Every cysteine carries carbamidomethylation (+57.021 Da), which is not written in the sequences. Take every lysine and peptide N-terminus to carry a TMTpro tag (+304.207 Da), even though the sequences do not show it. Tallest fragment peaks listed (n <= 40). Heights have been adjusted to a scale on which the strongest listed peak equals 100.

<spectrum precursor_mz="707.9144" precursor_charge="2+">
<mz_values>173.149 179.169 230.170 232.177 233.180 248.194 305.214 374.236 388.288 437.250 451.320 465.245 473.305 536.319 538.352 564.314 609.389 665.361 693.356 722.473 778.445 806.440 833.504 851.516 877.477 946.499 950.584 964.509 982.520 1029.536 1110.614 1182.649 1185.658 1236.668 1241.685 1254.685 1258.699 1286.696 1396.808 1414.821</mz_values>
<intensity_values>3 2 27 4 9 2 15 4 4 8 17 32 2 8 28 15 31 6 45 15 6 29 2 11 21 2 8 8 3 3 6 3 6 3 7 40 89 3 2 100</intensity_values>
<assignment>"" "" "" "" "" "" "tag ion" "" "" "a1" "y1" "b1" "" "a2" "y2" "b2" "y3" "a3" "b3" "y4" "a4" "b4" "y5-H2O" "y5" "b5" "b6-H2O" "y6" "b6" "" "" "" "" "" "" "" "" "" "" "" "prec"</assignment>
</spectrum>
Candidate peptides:
- CVEIASK - 99%
Mods: only the fixed ones; Precursor mass error: -0.3 ppm; Residues whose order the peaks leave open: none

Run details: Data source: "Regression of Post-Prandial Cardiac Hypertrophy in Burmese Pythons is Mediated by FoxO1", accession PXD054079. The sample was obtained from Python bivittatus. Experimental condition: material: heart ventricle tissue; mixed: pooled feeding timepoints (TMT multiplex). Enzyme: trypsin. The data come from Q Exactive HF-X. Where isotope peaks gave a fragment's charge, it was converted to its singly charged m/z.